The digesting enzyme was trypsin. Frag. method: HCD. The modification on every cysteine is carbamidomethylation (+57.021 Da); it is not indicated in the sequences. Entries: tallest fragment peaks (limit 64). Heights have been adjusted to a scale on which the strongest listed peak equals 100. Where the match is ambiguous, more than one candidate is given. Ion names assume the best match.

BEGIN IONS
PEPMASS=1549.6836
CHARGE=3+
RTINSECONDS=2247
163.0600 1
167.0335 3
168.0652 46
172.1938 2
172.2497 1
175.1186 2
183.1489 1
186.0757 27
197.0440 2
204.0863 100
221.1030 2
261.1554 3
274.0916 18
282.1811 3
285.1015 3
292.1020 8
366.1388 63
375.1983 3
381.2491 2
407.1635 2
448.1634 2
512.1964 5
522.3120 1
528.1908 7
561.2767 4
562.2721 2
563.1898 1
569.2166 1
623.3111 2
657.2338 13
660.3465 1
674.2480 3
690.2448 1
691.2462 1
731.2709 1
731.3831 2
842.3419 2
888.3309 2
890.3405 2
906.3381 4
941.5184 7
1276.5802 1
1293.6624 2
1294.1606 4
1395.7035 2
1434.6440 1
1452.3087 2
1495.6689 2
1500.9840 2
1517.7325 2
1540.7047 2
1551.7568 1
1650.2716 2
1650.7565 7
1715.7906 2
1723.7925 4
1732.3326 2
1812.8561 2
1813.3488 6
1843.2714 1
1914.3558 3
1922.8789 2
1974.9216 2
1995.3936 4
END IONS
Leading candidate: no reliable match
Observed mass: 4646.029 Da